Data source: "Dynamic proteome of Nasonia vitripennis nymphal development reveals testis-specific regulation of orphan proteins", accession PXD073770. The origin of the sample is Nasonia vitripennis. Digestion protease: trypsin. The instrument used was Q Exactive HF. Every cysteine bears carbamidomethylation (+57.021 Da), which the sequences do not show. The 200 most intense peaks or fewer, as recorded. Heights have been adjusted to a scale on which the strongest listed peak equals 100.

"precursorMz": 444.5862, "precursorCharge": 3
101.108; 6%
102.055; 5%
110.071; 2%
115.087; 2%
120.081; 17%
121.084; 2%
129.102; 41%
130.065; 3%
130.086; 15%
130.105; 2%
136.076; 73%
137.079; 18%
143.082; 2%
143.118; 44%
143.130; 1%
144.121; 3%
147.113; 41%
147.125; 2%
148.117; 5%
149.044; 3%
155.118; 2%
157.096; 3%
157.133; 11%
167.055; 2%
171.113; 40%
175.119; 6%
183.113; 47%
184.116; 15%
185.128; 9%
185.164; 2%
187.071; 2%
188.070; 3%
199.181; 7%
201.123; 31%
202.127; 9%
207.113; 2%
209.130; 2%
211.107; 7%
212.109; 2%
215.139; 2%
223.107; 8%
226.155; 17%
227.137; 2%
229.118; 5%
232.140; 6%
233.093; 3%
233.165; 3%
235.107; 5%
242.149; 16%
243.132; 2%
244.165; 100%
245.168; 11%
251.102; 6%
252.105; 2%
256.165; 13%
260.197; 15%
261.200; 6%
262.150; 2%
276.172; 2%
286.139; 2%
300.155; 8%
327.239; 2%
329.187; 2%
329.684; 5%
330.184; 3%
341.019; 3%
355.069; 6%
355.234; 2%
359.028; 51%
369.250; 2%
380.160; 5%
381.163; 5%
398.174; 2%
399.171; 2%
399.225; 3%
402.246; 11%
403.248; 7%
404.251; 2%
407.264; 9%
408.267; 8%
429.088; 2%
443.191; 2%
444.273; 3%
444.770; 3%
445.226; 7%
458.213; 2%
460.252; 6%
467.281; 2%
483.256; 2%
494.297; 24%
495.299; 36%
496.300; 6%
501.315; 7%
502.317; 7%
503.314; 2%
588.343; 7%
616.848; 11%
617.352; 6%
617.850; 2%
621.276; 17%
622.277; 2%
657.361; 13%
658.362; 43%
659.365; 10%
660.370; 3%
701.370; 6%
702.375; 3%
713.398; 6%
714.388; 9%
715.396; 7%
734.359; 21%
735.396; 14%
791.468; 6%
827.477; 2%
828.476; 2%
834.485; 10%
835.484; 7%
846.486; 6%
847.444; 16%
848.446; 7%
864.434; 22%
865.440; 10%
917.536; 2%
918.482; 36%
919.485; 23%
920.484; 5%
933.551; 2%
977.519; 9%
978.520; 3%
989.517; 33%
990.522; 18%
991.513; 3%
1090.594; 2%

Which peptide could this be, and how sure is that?
VAALIYWRDPK (confidence 99%)

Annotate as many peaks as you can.
147.11 y1, 244.17 y2, 701.37 y5, 864.43 y6, 977.52 y7, 1090.59 y8, 616.85 y10²⁺, 171.11 b2, 242.15 b3, 355.23 b4, 129.10 y1-H2O, 130.09 y1-NH3, 226.16 y2-H2O, 227.14 y2-NH3, 143.12 a2, 327.24 a4, 256.17 int(AAL), 369.25 int(AALI), 458.21 int(WRD), 621.28 int(YWRD), 101.11 immonium K, 136.08 immonium Y, 130.11 y1-H2O M+1, 137.08 immonium Y M+1, 144.12 a2 M+1, 148.12 y1 M+1, 245.17 y2 M+1, 617.35 y10²⁺ M+1, 617.85 y10²⁺ M+2, 622.28 int(YWRD) M+1, 702.38 y5 M+1, 865.44 y6 M+1, 978.52 y7 M+1

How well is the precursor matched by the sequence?
Calculated m/z 444.5872 implies an error of -2.2 ppm.

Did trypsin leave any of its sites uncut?
The number of missed sites is 1: after R8.